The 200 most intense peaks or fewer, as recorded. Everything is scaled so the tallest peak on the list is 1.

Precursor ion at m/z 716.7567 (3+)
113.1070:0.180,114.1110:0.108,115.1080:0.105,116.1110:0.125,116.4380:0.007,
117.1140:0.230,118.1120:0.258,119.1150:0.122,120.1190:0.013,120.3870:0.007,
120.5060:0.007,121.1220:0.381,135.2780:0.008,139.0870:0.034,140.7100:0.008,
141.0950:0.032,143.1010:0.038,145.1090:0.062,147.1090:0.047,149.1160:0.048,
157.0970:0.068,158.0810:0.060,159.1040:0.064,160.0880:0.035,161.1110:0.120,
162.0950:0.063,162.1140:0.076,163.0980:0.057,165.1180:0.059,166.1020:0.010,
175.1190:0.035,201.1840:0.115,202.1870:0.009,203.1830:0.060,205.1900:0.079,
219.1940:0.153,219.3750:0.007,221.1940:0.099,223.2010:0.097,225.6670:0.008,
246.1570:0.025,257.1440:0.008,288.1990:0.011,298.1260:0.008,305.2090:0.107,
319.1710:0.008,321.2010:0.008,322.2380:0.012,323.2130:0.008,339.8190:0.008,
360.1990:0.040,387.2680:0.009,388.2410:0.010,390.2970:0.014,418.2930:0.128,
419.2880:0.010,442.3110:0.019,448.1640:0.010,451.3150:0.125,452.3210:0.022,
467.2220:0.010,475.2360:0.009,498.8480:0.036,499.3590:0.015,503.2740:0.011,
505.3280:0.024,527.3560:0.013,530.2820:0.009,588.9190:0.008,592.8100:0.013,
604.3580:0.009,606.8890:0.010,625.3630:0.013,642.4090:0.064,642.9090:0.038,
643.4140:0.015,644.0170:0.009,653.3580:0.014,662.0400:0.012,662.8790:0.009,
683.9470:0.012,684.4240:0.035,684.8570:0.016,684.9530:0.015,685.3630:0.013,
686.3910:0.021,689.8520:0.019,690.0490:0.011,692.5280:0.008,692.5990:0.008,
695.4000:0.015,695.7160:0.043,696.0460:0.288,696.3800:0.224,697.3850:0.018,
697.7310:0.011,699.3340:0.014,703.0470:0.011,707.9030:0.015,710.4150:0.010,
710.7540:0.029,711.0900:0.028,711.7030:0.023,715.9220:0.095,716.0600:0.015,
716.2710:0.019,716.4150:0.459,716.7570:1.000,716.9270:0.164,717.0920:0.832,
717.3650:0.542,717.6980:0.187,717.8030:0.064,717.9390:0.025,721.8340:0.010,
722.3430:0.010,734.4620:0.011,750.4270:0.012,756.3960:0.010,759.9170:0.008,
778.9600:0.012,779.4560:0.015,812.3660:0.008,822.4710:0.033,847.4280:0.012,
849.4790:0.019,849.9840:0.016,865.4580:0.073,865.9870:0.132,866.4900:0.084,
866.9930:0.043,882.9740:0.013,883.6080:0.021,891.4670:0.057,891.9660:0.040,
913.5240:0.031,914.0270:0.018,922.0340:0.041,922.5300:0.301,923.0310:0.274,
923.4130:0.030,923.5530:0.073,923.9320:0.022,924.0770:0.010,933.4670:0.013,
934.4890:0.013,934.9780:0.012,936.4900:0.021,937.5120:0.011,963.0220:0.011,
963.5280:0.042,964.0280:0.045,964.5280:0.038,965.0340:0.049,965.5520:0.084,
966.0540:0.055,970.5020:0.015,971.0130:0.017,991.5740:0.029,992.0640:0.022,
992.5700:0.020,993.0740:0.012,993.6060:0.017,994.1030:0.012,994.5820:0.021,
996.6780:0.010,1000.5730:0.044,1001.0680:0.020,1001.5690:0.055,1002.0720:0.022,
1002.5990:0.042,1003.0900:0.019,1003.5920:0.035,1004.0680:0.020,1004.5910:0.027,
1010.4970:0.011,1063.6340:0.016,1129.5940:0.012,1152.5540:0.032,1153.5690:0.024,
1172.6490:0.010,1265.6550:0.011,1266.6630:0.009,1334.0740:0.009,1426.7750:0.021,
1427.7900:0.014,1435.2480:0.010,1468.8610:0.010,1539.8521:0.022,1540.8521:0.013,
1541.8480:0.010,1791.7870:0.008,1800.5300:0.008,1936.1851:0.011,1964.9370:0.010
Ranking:
1. [+304.2054]-ISSSADASEIK[+304.2054]K[+304.2054], confident
PTMs: an iTRAQ 8-plex tag on the N-terminus, an iTRAQ 8-plex tag on K11 and an iTRAQ 8-plex tag on K12
Molecular formula: C72[13C]21H162N23[15N]3O30
Error: -3.9 ppm
Share of listed intensity explained: 42%
Bond coverage: 9 of 11
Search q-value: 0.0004
Residues whose order the peaks leave open: S4-A5, S8-E9
Assigned peaks: 716.7570 [precursor^3+] | 717.0920 [precursor^3+ iso1] | 121.1220 [reporter] | 118.1120 [reporter] | 117.1140 [reporter] | 113.1070 [reporter] | 865.9870 [y11^2+] | 418.2930 [b1] | 451.3150 [y1] | 116.1110 [reporter] | 119.1150 [reporter] | 114.1110 [reporter] | 305.2090 [tag ion] | 115.1080 [reporter] | 866.4900 [y11^2+ iso1] | 865.4580 [b6] | 642.4090 [y6^2+] | 866.9930 [y11^2+ iso2] | 642.9090 [y6^2+ iso1] | 498.8480 [y3^2+] | 822.4710 [y10^2+] | 1152.5540 [b9] | 710.7540 [precursor-H2O^3+] | 711.0900 [precursor-H2O^3+ iso1] | 505.3280 [b2] | 1539.8521 [y9-NH3] | 452.3210 [y1 iso1] | 883.6080 [y2] | 936.4900 [b7] | 849.4790 [b11^2+] | 442.3110 [y2^2+] | 849.9840 [b11^2+ iso1] | 779.4560 [y9^2+ iso1] | 643.4140 [y6^2+ iso2] | 390.2970 [a1] | 1540.8521 [y9-NH3 iso1] | 120.1190 [reporter] | 847.4280 [b6-H2O] | 778.9600 [y9^2+] | 750.4270 [b5] | 1265.6550 [b10] | 606.8890 [y5^2+] | 1541.8480 [y9-NH3 iso2] | 1266.6630 [b10 iso1]

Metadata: Sample organism: Phaeodactylum tricornutum. The sample: material: cells. enzyme=trypsin. For these measurements the instrument was LTQ Orbitrap Velos.